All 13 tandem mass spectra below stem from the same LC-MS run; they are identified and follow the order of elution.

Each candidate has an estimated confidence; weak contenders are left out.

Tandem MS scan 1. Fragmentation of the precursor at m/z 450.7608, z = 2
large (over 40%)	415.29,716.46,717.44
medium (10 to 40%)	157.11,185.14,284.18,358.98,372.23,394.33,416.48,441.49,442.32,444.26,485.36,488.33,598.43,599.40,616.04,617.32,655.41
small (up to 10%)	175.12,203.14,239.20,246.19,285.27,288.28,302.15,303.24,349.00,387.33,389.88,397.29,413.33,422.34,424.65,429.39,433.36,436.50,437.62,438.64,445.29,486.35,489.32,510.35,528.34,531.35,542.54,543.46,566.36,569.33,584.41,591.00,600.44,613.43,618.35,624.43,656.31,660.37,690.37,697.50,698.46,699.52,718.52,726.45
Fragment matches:
- y1, 175.12
- y2, 288.28
- y4, 488.33
- y5, 617.32
- y6, 716.46
- y6++, 358.98
- y7++, 415.29
- b2, 185.14
- b3, 284.18
- b4, 413.33
- b6, 613.43
- b7, 726.45
- a2 or y1-H2O, 157.11
- parent-H2O++, 441.49
- y4 M+1, 489.32
- y5 M+1, 618.35
Ranked matches:
1) ALVEEAIR (confidence 99%)
Elemental formula: C39H69N11O13 | Monoisotopic mass: 899.5076 Da | Mass error: -0.6 ppm | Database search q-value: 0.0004

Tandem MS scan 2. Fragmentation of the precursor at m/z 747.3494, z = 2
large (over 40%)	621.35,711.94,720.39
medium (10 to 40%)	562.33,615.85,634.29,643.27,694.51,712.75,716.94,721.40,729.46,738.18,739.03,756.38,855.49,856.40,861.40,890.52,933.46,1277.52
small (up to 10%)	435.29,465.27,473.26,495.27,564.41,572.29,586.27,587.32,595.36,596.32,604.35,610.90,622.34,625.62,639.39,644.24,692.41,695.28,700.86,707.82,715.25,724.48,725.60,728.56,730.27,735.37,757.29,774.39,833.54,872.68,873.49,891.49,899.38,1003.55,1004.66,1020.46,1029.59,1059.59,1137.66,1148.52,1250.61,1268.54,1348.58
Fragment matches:
- y5, 435.29
- y6, 564.41
- y7, 621.35
- y8, 720.39
- y9, 833.54
- y10, 890.52
- y11, 1003.55
- y13, 1250.61
- b7, 774.39
- b10, 1059.59
- b4-H2O, 473.26
- b5-H2O, 586.27
- b5-NH3, 587.32
- b6-H2O, 643.27
- b7-H2O, 756.38
- b8-H2O, 855.49
- parent-H2O++, 738.18
- y7 M+1, 622.34
- y8 M+1, 721.40
- y10 M+1, 891.49
- y11 M+1, 1004.66
Ranked matches:
1) ENSC[Carbamidomethyl]LGIVGESGSGK (confidence 99%)
Elemental formula: C59H100N18O25S | Monoisotopic mass: 1492.6828 Da | Mass error: +1.0 ppm | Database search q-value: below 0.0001

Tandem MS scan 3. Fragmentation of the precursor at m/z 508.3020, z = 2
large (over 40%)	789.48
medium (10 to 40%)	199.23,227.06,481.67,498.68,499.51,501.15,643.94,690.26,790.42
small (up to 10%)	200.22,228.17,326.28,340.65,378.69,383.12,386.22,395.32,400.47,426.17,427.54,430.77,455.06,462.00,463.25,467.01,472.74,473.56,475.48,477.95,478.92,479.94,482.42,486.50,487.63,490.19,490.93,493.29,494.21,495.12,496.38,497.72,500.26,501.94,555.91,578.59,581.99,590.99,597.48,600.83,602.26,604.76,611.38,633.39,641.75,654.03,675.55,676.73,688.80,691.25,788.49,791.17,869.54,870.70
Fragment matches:
- y6, 633.39
- y7, 690.26
- y8, 789.48
- y8++, 395.32
- b2, 227.06
- b3, 326.28
- b9, 869.54
- y4-H2O, 501.15
- a2, 199.23
- parent-H2O++, 499.51
- y7 M+1, 691.25
- y8 M+1, 790.42
Ranked matches:
1) IIVGGGLMQK (confidence 99%)
Elemental formula: C45H82N12O12S | Monoisotopic mass: 1014.5896 Da | Mass error: -0.1 ppm | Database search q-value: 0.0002

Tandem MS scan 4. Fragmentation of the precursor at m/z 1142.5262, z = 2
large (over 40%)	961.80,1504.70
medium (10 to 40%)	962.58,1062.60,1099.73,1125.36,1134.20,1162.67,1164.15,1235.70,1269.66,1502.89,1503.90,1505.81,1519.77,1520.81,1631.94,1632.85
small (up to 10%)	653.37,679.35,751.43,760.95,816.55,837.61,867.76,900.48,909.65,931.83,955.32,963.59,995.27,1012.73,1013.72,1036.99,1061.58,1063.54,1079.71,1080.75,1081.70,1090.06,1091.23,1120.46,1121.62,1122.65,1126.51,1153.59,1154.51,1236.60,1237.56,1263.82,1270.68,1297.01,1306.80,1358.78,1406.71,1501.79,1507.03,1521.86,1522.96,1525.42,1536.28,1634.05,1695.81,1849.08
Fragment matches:
- y5, 679.35
- y7, 909.65
- y9, 1079.71
- y11, 1235.70
- y12, 1306.80
- y15, 1631.94
- y15++, 816.55
- y17++, 931.83
- b5, 653.37
- b16++, 867.76
- b17, 1849.08
- y9-H2O, 1061.58
- y9-NH3 or y19++, 1062.60
- y9 M+1, 1080.75
- y11 M+1, 1236.60
Ranked matches:
1) C[Carbamidomethyl]VYTEPEVAGVGLTEKDC[Carbamidomethyl]EK (confidence 99%)
Elemental formula: C96H154N24O36S2 | Monoisotopic mass: 2283.0399 Da | Mass error: -0.9 ppm | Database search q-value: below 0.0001

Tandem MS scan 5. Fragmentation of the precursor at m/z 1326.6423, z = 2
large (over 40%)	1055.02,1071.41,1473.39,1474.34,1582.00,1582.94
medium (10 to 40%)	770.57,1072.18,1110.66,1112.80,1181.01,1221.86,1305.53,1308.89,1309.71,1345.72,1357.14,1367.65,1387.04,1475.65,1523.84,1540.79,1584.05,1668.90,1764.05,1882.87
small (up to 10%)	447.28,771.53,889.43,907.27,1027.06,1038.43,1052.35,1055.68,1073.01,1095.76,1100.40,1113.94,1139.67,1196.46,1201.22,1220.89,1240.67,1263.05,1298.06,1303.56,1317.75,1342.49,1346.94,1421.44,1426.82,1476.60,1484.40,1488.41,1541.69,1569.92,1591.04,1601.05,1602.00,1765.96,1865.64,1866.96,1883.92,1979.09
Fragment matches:
- y5, 447.28
- y8, 770.57
- y11, 1112.80
- y16, 1601.05
- y17, 1764.05
- y23++, 1196.46
- b8, 889.43
- b10, 1139.67
- b14, 1540.79
- b15, 1668.90
- b17, 1882.87
- y11-NH3, 1095.76
- parent-H2O++, 1317.75
- y8 M+1, 771.53
- y11 M+1, 1113.94
- b14 M+1, 1541.69
- y16 M+1, 1602.00
- b17 M+1, 1883.92
Ranked matches:
1) TC[Carbamidomethyl]GDKLDVYSGNDDQTLPILSVGGK (confidence 90%)
Elemental formula: C112H182N30O42S | Monoisotopic mass: 2651.2749 Da | Mass error: -1.8 ppm | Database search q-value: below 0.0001

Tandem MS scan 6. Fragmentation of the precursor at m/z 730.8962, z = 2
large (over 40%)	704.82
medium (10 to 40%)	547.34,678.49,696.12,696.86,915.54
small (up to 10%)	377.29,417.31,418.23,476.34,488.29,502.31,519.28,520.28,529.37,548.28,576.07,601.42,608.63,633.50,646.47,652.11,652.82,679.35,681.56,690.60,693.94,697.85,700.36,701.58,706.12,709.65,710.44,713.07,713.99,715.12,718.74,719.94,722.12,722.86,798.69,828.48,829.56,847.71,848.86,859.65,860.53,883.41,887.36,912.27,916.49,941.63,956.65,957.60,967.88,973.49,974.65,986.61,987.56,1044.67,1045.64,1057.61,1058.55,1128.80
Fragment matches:
- y3, 417.31
- y4, 488.29
- y5, 601.42
- y6, 700.36
- y7, 828.48
- y8, 941.63
- b5, 633.50
- b7, 860.53
- b8, 973.49
- b9, 1044.67
- b4-H2O, 502.31
- y3 M+1, 418.23
- y7 M+1, 829.56
- b8 M+1, 974.65
- b9 M+1, 1045.64
Ranked matches:
1) YNELLQVIANQR (confidence 90%)
Elemental formula: C64H105N19O20 | Monoisotopic mass: 1459.7783 Da | Mass error: -0.3 ppm | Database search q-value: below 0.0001

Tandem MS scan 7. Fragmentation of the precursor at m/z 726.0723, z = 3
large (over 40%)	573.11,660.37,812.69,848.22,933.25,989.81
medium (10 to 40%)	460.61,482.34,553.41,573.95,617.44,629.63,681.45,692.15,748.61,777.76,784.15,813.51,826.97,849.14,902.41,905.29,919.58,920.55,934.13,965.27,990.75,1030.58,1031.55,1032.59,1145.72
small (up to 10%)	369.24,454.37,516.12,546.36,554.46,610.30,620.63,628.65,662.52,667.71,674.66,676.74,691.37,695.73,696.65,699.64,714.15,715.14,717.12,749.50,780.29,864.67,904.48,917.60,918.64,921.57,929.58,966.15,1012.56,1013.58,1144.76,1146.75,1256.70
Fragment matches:
- y5, 546.36
- y6, 617.44
- y12++, 662.52
- y14++, 748.61
- y15++, 784.15
- y16++, 812.69
- y17++, 848.22
- y18++, 904.48
- y19++, 933.25
- y20++, 989.81
- y20+++, 660.37
- b4, 369.24
- b5, 482.34
- b7, 610.30
- b8, 681.45
- b14++, 667.71
- b16++, 780.29
- b19++, 929.58
- b20++, 965.27
- b15-H2O++, 715.14
- b19-H2O++, 920.55
- a5, 454.37
- b6 or b12++, 553.41
Ranked matches:
1) VVIGIAGAGDDHLDILANIATK (confidence 99%)
Elemental formula: C96H162N26O31 | Monoisotopic mass: 2175.1899 Da | Mass error: +2.4 ppm | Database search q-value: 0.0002

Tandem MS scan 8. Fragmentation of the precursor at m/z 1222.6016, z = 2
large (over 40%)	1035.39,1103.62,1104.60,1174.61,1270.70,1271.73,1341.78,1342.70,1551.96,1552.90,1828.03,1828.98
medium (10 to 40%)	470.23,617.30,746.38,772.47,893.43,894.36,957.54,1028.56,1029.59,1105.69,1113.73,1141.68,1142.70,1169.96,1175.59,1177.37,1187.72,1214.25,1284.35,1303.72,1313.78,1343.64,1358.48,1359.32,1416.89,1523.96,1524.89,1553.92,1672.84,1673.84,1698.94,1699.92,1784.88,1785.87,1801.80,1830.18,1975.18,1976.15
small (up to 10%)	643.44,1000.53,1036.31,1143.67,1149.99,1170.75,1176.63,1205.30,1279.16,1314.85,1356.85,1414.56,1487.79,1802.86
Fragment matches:
- y3, 470.23
- y4, 617.30
- y5, 746.38
- y6, 893.43
- y8, 1103.62
- y9, 1174.61
- y10, 1303.72
- y11, 1416.89
- y12, 1487.79
- y14, 1672.84
- y15, 1801.80
- b5, 643.44
- b6, 772.47
- b8, 957.54
- b9, 1028.56
- b10, 1141.68
- b11, 1270.70
- b12, 1341.78
- b14, 1551.96
- b15, 1698.94
- b16, 1828.03
- b17, 1975.18
- y15-NH3, 1784.88
- a9, 1000.53
- a12, 1313.78
- y6 M+1, 894.36
- b9 M+1, 1029.59
- y8 M+1, 1104.60
- b10 M+1, 1142.70
- y9 M+1, 1175.59
- b11 M+1, 1271.73
- b12 M+1, 1342.70
- b14 M+1, 1552.90
- y14 M+1, 1673.84
- b15 M+1, 1699.92
- y15 M+1, 1802.86
- b16 M+1, 1828.98
- b17 M+1, 1976.15
Ranked matches:
1) RLPFEEGQALEAPIFEFC[Carbamidomethyl]YK (confidence 99%)
Elemental formula: C114H166N26O32S | Monoisotopic mass: 2443.1882 Da | Mass error: +0.2 ppm | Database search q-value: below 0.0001

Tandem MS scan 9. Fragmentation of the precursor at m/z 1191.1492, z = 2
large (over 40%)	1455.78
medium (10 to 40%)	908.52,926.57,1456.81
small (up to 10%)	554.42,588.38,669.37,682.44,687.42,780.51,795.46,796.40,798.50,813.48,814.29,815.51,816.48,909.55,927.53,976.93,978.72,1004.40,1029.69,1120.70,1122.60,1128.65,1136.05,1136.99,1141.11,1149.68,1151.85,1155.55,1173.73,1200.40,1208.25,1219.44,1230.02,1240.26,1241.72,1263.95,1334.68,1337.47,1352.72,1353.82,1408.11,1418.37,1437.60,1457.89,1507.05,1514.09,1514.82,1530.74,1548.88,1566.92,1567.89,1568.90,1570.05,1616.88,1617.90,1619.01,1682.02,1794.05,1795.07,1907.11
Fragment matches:
- y5, 588.38
- y6, 687.42
- y7, 815.51
- y9, 1029.69
- y10, 1128.65
- y13, 1455.78
- y14, 1568.90
- b7, 813.48
- b8, 926.57
- b12, 1352.72
- b14, 1566.92
- b16, 1794.05
- y6-H2O, 669.37
- y7-NH3, 798.50
- b7-H2O, 795.46
- b8-H2O, 908.52
- b12-H2O, 1334.68
- b14-H2O, 1548.88
- b7 M+1, 814.29
- y7 M+1, 816.48
- b8 M+1, 927.53
- b12 M+1, 1353.82
- y13 M+1, 1456.81
- b14 M+1, 1567.89
- y14 M+1, 1570.05
- b16 M+1, 1795.07
Ranked matches:
1) TLIEQDLIPDDVTIQVLTQAR (confidence 99%)
Elemental formula: C104H177N27O36 | Monoisotopic mass: 2380.2850 Da | Mass error: -0.5 ppm | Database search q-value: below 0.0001

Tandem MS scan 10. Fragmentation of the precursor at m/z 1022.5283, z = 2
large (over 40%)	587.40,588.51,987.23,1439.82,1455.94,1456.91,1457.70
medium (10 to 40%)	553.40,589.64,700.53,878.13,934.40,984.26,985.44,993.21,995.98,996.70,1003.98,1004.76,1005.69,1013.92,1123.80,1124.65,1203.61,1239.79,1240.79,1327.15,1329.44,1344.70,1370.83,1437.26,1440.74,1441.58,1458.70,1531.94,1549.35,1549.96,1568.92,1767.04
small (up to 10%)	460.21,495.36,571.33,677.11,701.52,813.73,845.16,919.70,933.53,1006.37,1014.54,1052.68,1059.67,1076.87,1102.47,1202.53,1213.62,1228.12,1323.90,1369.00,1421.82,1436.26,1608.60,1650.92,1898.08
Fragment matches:
- y5, 587.40
- y6, 700.53
- y7, 813.73
- y11, 1239.79
- y12, 1369.00
- y13, 1455.94
- y14, 1568.92
- b13, 1344.70
- b14, 1457.70
- b17, 1767.04
- b6-H2O, 571.33
- b12-H2O, 1213.62
- b14-H2O, 1439.82
- a12, 1203.61
- b18 or y18-NH3, 1898.08
- y6 M+1, 701.52
- y11 M+1, 1240.79
- b14-H2O M+1, 1440.74
- y13 M+1, 1456.91
- b14 M+1, 1458.70
Ranked matches:
1) EDGSSISEDTPLLIPLVMK (confidence 99%)
Elemental formula: C89H150N20O32S | Monoisotopic mass: 2043.0446 Da | Mass error: -1.2 ppm | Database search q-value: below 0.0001

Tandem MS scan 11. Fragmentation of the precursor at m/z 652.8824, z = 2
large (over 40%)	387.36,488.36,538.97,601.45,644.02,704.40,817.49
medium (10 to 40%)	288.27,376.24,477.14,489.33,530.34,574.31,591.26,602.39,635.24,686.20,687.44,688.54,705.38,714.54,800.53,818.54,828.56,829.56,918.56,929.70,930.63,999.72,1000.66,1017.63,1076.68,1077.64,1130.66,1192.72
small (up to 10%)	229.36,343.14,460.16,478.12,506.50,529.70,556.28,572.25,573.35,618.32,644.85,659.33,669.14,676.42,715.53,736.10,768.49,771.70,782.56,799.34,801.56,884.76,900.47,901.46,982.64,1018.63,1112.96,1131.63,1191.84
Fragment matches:
- y2, 288.27
- y3, 387.36
- y4, 488.36
- y5, 601.45
- y6, 714.54
- y7, 828.56
- y8, 929.70
- y9, 1076.68
- y9++, 538.97
- y10, 1191.84
- b3, 376.24
- b4, 477.14
- b5, 591.26
- b6, 704.40
- b7, 817.49
- b8, 918.56
- b9, 1017.63
- b10, 1130.66
- b5-NH3, 574.31
- b6-NH3, 687.44
- b7-H2O, 799.34
- b7-NH3, 800.53
- b8-H2O, 900.47
- b8-NH3, 901.46
- b9-NH3, 1000.66
- a6, 676.42
- parent-H2O++, 644.02
- b4 M+1, 478.12
- y4 M+1, 489.33
- y5 M+1, 602.39
- b6-NH3 M+1, 688.54
- b6 M+1, 705.38
- y6 M+1, 715.53
- b7-NH3 M+1, 801.56
- b7 M+1, 818.54
- y7 M+1, 829.56
- y8 M+1, 930.63
- b9 M+1, 1018.63
- y9 M+1, 1077.64
- b10 M+1, 1131.63
Ranked matches:
1) IDFTNILTVLR (confidence 99%)
Elemental formula: C60H101N15O17 | Monoisotopic mass: 1303.7500 Da | Mass error: +0.2 ppm | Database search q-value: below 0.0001

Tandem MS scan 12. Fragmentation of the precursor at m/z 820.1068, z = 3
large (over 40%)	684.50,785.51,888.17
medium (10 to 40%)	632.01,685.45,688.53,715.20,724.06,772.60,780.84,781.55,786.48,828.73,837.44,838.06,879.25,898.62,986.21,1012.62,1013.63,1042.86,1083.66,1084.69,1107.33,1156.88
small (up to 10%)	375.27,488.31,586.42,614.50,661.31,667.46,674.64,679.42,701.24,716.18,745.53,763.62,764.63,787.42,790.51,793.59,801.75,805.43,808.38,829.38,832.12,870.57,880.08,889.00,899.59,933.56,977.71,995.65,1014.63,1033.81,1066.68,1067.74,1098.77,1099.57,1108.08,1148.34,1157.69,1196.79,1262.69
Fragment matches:
- y3, 375.27
- y4, 488.31
- y6, 684.50
- y7, 785.51
- y8, 898.62
- y9, 1012.62
- y10, 1083.66
- y11, 1196.79
- y14++, 763.62
- b6, 586.42
- b9, 933.56
- b12, 1262.69
- b12++, 632.01
- b13++, 688.53
- b14++, 724.06
- b17++, 888.17
- b19++, 986.21
- b20++, 1042.86
- b21++, 1107.33
- b22++, 1156.88
- y6-NH3, 667.46
- y9-NH3, 995.65
- y10-NH3, 1066.68
- b17-H2O++, 879.25
- b16++ or y15++, 837.44
- y6 M+1, 685.45
- y8 M+1, 899.59
- y9 M+1, 1013.63
- y10-NH3 M+1, 1067.74
- y10 M+1, 1084.69
Ranked matches:
1) TGKDALEAFEEALANITPVLEVK (confidence 99%)
Elemental formula: C110H180N26O37 | Monoisotopic mass: 2457.3003 Da | Mass error: -0.7 ppm | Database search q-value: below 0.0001

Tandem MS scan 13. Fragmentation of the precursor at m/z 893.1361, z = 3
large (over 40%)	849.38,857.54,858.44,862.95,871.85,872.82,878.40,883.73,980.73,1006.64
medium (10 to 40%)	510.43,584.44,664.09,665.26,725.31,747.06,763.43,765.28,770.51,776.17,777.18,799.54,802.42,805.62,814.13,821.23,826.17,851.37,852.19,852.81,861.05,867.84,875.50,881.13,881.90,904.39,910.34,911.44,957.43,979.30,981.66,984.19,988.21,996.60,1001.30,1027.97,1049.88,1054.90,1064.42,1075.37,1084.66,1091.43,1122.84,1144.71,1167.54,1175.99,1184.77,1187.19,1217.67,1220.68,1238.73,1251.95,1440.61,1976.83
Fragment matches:
- y4, 510.43
- y6, 770.51
- y7, 883.73
- y8, 980.73
- b10, 1167.54
- b10++, 584.44
- b11, 1238.73
- b15++, 849.38
- b19++, 1084.66
- b21++, 1184.77
- y13-H2O++, 747.06
- b14-H2O++, 776.17
- b21-H2O++, 1175.99
- y10-NH3 or b11-H2O, 1220.68
- y8 M+1, 981.66
Ranked matches:
1) EQLAELEQLLASDQEPLLFSLYK (confidence 90%)
Elemental formula: C122H193N27O40 | Monoisotopic mass: 2676.3898 Da | Mass error: -1.2 ppm | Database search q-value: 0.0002

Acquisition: The biological source of the sample is Eubacterium limosum. Anaerobic cultures harvested at OD600 0.45; cryogrinding, RIPA and urea/thiourea lysis, TCA precipitation, trypsin digestion; 2D LC (high-pH C18, 8 fractions, then low-pH C18) on Orbitrap Fusion with CID/ETD ion-trap MS2. The proteins were cleaved with trypsin. Measurements were performed with Orbitrap Fusion as the instrument. MS2 resolution: low (0.5 m/z tolerance).